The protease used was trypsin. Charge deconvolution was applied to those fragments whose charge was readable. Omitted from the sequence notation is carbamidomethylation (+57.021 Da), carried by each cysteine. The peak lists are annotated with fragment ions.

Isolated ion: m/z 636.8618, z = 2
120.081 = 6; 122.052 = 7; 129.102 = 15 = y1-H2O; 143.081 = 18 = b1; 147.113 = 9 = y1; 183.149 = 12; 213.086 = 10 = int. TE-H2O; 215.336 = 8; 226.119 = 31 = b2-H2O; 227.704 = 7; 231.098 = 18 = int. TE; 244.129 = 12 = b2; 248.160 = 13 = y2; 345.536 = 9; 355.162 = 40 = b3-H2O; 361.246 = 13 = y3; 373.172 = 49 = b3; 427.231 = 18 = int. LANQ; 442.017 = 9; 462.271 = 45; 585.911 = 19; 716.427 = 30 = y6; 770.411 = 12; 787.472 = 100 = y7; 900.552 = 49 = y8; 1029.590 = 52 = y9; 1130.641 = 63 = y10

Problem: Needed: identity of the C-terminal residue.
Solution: Lysine, K.

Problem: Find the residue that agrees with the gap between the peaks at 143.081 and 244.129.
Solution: Peak-to-peak difference 101.048; matches threonine (T), residue mass 101.048.

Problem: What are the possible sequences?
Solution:
- (+43.01)-VTELANQILTK [85%]
- anything else [15%]

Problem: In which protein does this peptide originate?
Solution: CD2 antigen cytoplasmic tail-binding protein 2 homolog (LOC113496514, A0A7E5VT85, Trichoplusia ni), residues 195 to 205.

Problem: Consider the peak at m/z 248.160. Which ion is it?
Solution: The peak at m/z 248.160 belongs to y2, i.e. the last 2 residues (TK), charge 1+.

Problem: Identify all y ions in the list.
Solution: y1, y2, y3, y6, y7, y8, y9 and y10.

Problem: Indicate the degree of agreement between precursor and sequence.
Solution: theoretical_mz=636.8615; error=+0.4 ppm.